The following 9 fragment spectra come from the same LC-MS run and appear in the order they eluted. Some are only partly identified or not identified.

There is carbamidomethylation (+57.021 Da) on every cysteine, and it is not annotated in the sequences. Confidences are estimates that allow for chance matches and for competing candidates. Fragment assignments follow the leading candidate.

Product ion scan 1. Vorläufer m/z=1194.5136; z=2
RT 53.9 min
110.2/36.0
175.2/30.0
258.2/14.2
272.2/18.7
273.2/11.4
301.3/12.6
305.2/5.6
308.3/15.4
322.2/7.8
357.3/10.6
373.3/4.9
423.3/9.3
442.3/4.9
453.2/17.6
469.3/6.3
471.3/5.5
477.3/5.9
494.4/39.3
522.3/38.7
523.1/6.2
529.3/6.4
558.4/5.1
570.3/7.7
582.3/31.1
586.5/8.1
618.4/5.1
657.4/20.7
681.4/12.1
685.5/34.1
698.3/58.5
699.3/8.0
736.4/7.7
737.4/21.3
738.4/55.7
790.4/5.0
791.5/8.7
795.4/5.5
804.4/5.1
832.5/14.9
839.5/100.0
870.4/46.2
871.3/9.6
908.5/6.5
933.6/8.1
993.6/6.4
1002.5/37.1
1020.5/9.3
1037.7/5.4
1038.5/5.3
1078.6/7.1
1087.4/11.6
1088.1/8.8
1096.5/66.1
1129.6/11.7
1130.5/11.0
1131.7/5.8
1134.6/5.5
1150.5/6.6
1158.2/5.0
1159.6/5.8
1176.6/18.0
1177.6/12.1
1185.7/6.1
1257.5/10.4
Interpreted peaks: {"y1+ +R": 175.2, "y3+ +YM": 469.3, "y4+ +T": 570.3, "y5+ +Q": 698.3, "y7+ +GD": 870.4, "y10+ +GSD": 1129.6, "y11+ +K": 1257.5, "y17++": 1002.5, "y19++ +GL": 1087.4, "b3+ +VDG": 272.2, "b5+ +LH": 522.3, "b6+ +Y": 685.5, "b7+ +F": 832.5, "y5-NH3+": 681.4, "y6-H2O+": 795.4, "y17-H2O++": 993.6, "y19-H2O++": 1078.6, "a4+": 357.3, "a5+": 494.4, "a6+": 657.4, "a7+": 804.4, "precursor-H2O++": 1185.7, "imm. H": 110.2, "b5+ M+1": 523.1, "y5+ M+1": 699.3, "y7+ M+1": 871.3}
Peptide call: VDGLHYFSD[-18.0106]DKGSDGDQTYMR (doubtful, 35%); alternatively VDGLHYFSDD[-18.0106]KGSDGDQTYMR (doubtful, 35%); alternatively VDGLHYFS[-18.0106]DDKGSDGDQTYMR (doubtful, 15%)
The doubt is over which residue is modified.

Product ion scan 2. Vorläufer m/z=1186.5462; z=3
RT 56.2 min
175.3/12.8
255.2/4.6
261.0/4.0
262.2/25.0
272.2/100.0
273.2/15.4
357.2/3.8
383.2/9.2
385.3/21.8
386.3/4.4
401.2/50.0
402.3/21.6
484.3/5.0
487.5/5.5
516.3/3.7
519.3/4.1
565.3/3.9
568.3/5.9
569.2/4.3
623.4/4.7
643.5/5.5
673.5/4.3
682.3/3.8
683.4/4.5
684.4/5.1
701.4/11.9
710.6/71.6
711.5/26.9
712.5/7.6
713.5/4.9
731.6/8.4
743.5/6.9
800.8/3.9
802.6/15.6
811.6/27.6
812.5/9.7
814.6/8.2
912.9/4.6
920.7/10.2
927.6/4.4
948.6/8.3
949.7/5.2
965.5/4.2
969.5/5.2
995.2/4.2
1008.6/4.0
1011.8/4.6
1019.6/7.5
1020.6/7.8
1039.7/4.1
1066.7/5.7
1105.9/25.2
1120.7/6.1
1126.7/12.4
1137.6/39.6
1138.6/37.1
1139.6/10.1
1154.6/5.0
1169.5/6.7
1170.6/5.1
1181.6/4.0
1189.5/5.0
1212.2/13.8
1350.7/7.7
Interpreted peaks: {"y1+ +R": 175.3, "y2+ +P": 272.2, "y3+ +E": 401.2, "y4+ +D": 516.3, "y8+": 965.5, "y13++": 710.6, "y15++ +SN[+0.9840]": 811.6, "y21++": 1105.9, "b3+ +EVR": 385.3, "b10+": 1137.6, "y2-NH3+": 255.2, "y3-H2O+": 383.2, "y8-NH3+": 948.6, "y9-NH3+": 1019.6, "y21-H2O+++": 731.6, "a3+": 357.2, "b3+ M+1": 386.3, "y8-NH3+ M+1": 949.7}
Peptide call: EVRPPAGWEDPNGTNNSDSN[+0.9840]GTPQAPRPVDEPR (fairly confident, 85%)
Molecular formula: C148H225N47O56
Mass error: -1.0 ppm

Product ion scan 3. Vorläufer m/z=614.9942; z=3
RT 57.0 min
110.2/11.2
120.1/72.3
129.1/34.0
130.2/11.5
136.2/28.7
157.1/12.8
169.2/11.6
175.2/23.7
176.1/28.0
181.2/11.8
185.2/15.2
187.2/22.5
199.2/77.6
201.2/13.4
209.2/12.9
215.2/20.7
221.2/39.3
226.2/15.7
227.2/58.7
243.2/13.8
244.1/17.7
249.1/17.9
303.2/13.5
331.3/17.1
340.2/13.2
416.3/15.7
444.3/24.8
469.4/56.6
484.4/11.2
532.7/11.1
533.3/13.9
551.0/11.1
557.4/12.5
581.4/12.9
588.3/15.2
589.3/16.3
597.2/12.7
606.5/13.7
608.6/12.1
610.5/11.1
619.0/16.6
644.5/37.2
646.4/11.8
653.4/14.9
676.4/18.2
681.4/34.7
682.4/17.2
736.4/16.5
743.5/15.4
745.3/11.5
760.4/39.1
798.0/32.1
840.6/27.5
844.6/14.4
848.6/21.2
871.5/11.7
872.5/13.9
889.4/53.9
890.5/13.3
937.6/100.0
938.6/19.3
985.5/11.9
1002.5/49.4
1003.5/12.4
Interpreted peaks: {"y1+ +R": 175.2, "y3+ +VG": 331.3, "y4+ +I": 444.3, "y5+ +L": 557.4, "y6+ +S": 644.5, "y7+ +V": 743.5, "y8+ +P": 840.6, "y9+ +P": 937.6, "y9++": 469.4, "y10++ +K": 533.3, "y12++ +GN": 619.0, "y13++ +N[+0.9840]": 676.4, "y15++ +NE": 798.0, "y16++ +T": 848.6, "b2+ +FT": 249.1, "b10++": 551.0, "y1-H2O+": 157.1, "y2-NH3+": 215.2, "a2+": 221.2, "imm. F": 120.1, "y9+ M+1": 938.6}
Peptide call: FTNEN[+0.9840]GNKPPVSLIVGR (fairly confident, 85%); alternatively FTNENGN[+0.9840]KPPVSLIVGR (doubtful, 10%)
The doubt is over which residue is modified.
Molecular formula: C81H131N23O26
Mass error: -1.5 ppm
Protein: Uncharacterized protein (SPN3US_0029, G5DEC2)

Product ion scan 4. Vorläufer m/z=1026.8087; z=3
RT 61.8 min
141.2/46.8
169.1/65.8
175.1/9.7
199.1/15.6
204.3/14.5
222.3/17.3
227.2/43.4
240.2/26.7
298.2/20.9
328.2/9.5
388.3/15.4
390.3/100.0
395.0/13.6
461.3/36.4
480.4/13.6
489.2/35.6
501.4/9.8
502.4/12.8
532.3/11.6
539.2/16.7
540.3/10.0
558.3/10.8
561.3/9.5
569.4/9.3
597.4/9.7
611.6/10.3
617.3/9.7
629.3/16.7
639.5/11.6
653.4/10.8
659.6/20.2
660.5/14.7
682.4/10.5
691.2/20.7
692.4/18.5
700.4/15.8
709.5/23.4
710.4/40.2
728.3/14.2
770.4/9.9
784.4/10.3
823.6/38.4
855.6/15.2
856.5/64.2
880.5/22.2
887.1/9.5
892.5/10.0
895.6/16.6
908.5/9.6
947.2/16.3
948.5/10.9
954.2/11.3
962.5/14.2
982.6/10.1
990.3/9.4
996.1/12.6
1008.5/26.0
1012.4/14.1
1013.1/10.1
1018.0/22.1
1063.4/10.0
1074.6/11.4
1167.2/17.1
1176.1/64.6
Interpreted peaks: {"y2+ +GK": 204.3, "y4+ +FE": 480.4, "y5+ +H": 617.3, "y8+ +PSF": 948.5, "y14++": 895.6, "y14+++": 597.4, "y16++ +PH": 1012.4, "y17++ +T": 1063.4, "y19++ +PE": 1176.1, "b2+ +AP": 169.1, "b3+ +A": 240.2, "b6+ +PEY": 629.3, "b7+ +V": 728.3, "b7-H2O+": 710.4, "a2+": 141.2}
Peptide call: APAPEYVPETPHHSDW[+31.9898]QRPSFHFEGK (doubtful, 30%)

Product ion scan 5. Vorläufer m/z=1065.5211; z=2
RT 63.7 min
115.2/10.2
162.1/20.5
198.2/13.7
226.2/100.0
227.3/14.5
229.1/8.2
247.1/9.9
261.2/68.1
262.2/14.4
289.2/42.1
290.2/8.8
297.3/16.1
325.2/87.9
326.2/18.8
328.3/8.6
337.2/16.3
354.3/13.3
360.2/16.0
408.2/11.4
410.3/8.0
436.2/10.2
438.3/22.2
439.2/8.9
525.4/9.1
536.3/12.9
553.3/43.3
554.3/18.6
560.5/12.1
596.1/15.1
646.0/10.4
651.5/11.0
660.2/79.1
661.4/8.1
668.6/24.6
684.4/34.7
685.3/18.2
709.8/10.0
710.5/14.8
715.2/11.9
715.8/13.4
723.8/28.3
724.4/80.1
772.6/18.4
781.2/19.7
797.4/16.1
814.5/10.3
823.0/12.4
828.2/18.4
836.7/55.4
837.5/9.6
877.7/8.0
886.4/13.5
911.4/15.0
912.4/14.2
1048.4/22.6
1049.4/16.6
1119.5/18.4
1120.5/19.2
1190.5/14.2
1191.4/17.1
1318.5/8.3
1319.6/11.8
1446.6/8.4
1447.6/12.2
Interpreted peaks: {"y2+ +DI": 247.1, "y6+": 684.4, "b2+ +[+26.0157]-VY": 289.2, "b6+": 660.2, "b7+ +H": 797.4, "b8+ +N": 911.4, "b9+ +H": 1048.4, "b10+ +A": 1119.5, "b11+ +A": 1190.5, "b12+ +Q": 1318.5, "b13+ +Q": 1446.6, "b13++": 723.8, "b14++ +P": 772.6, "b15++ +Q": 836.7, "y2-H2O+": 229.1, "a2+": 261.2, "y3+ or b3+": 360.2, "b6+ M+1": 661.4, "y6+ M+1": 685.3, "b9+ M+1": 1049.4}
Peptide call: [+26.0157]-VYAGNEHNHAAQQPQVLDI (leaning, 80%)

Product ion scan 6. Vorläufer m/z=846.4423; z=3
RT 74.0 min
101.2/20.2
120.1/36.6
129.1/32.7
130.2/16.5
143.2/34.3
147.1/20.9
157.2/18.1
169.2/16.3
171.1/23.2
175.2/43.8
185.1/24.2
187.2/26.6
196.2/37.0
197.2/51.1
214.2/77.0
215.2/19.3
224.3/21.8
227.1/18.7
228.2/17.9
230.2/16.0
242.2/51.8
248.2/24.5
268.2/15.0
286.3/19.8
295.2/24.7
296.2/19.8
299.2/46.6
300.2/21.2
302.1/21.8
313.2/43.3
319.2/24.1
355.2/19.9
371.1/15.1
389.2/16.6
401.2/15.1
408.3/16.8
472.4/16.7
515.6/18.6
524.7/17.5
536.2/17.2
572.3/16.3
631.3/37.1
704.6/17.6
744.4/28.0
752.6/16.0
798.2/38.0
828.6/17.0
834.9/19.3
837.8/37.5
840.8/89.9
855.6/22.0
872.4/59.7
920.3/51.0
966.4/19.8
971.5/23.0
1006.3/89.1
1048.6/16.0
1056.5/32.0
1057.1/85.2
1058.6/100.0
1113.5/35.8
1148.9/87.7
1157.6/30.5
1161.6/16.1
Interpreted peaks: {"y1+ +R": 175.2, "y3+ +LL": 401.2, "y4+ +A": 472.4, "y12++": 798.2, "y13++ +D": 855.6, "y14++ +E": 920.3, "y16++ +GD": 1006.3, "y17++ +T": 1056.5, "y18++ +L": 1113.5, "y19++ +A": 1148.9, "b2+ +QL": 242.2, "b3+ +A": 313.2, "b8+": 828.6, "b2-H2O+": 224.3, "b3-H2O+": 295.2, "b4-H2O+": 408.3, "a1+": 101.2, "a2+": 214.2, "y1-H2O+ or b3++": 157.2, "precursor-H2O+++": 840.8}
Peptide call: QLALTGDEDRLQLEW[+31.9898]HQALLR (leaning, 75%)

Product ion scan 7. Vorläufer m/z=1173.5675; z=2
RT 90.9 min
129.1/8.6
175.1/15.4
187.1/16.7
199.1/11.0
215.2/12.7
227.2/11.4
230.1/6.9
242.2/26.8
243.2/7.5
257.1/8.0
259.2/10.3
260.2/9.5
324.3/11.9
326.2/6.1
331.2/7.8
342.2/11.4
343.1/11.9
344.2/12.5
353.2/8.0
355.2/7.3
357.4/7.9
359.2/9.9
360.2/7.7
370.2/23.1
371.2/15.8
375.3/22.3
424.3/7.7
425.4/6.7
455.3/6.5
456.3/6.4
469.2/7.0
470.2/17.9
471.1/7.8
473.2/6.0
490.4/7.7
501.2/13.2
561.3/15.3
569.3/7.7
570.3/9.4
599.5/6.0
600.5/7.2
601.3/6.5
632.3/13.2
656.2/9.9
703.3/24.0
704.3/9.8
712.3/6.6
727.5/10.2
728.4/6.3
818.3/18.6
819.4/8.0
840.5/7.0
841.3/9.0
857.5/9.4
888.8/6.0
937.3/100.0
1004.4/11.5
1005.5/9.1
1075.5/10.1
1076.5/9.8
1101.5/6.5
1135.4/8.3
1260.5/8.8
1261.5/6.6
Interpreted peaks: {"y1+ +R": 175.1, "y3+ +TV": 375.3, "y5+ +AD": 561.3, "y6+ +A": 632.3, "y7+ +A": 703.3, "y8+ +D": 818.3, "y9+ +W": 1004.4, "y10+ +A": 1075.5, "y12+ +NA": 1260.5, "b2+ +LQ": 242.2, "b3+ +Q": 370.2, "b4+ +M": 501.2, "b7+ +VEQ": 857.5, "y2-NH3+": 257.1, "b3-NH3+": 353.2, "b6-NH3+": 712.3, "b7-NH3+": 840.5, "a3+": 342.2, "y7+ M+1": 704.3, "y8+ M+1": 819.4, "y9+ M+1": 1005.5, "y12+ M+1": 1261.5}
Peptide call: LQQMVEQLDNAAWDAAADTVR selected as M+1 (fairly confident, 90%)
Molecular formula: C99H157N29O35S

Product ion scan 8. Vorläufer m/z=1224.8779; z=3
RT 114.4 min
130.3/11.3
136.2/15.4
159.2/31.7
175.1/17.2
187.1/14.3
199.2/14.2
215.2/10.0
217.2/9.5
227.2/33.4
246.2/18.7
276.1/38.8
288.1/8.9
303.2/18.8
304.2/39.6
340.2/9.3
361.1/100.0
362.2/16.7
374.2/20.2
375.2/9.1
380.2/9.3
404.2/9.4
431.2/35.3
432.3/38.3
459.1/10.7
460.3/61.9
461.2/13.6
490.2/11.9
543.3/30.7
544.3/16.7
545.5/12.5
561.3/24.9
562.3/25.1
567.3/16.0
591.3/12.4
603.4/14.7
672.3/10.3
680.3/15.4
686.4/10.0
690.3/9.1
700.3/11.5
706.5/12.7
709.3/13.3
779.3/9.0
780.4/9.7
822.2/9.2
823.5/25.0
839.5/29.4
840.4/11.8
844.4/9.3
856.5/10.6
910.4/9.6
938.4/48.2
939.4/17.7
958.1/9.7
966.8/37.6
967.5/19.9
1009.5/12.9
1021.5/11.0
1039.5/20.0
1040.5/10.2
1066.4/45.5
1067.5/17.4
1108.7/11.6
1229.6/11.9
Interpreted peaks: {"y1+ +R": 175.1, "y2+ +Q": 303.2, "y3+ +Q": 431.2, "y4+ +M": 562.3, "y5+ +F": 709.3, "y6+ +N": 823.5, "y8+ +AD": 1009.5, "y9+ +G": 1066.4, "y10+ +Y": 1229.6, "y14++": 780.4, "y17++ +PEF": 966.8, "b2+ +[+26.0157]-NY": 304.2, "b3+ +G": 361.1, "b4+ +V": 460.3, "b5+ +T": 561.3, "b7+ +YD": 839.5, "b9+ +VT": 1039.5, "y17-H2O++": 958.1, "b5-H2O+": 543.3, "b9-H2O+": 1021.5, "a2+": 276.1, "a4+": 432.3, "a8+ or b16-H2O++": 910.4, "y7+ or b8+": 938.4, "imm. Y": 136.2, "imm. W": 159.2, "b3+ M+1": 362.2, "b4+ M+1": 461.2, "b7+ M+1": 840.4, "b9+ M+1": 1040.5, "y9+ M+1": 1067.5}
Peptide call: [+26.0157]-NYGVTYDVTSWTDVLPEFGGDTYGADNFMQQR (fairly confident, 90%)
Mass error: -0.9 ppm

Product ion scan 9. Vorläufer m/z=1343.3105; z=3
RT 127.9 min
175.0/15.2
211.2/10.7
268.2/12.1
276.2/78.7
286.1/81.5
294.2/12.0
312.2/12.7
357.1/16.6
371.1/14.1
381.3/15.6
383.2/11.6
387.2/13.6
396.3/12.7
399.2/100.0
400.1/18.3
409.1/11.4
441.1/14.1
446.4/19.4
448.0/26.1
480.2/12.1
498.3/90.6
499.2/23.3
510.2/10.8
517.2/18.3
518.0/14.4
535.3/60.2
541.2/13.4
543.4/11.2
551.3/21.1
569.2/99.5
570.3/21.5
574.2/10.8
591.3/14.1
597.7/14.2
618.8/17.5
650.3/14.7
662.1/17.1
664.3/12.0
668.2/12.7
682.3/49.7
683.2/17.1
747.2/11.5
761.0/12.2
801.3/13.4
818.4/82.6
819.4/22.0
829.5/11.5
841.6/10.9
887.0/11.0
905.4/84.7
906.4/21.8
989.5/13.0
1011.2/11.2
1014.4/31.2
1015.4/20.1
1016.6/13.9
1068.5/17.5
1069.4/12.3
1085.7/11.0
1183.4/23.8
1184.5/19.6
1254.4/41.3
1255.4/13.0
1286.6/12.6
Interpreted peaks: {"y1+ +R": 175.0, "y2+ +T": 276.2, "y4+ +GD": 448.0, "y5+ +S": 535.3, "y5++": 268.2, "y6+ +D": 650.3, "y8+ +PA": 818.4, "y9+ +S": 905.4, "y10+ +Y": 1068.5, "y11+ +D": 1183.4, "y12+ +A": 1254.4, "y5-H2O+": 517.2, "y8-NH3+": 801.3, "b3-NH3+": 383.2, "y8+ M+1": 819.4, "y9+ M+1": 906.4, "y10+ M+1": 1069.4, "y11+ M+1": 1184.5, "y12+ M+1": 1255.4}
Peptide call: [+43.0058]-DQLVALFNAANSGLSSPLTAADVTFGAVADYSPADSGDTR (doubtful, 35%)

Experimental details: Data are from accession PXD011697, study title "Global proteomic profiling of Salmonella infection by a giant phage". Biological source: Salmonella phage SPN3US. The study asks whether mass spectrometry can characterise the proteome of the giant Salmonella phage SPN3US during liquid infection of Salmonella Typhimurium. Cultures were infected with phage or mock-infected with buffer and sampled at several time points after infection. Whole-cell proteins were separated by SDS-PAGE and each lane was cut into slices for LC-MS/MS. Conditions of this sample: material: cells; medium: M9CA medium with glucose. Proteolysis: trypsin. Instrument | Orbitrap Fusion Lumos. Expect fragment mass errors of up to 0.5 m/z.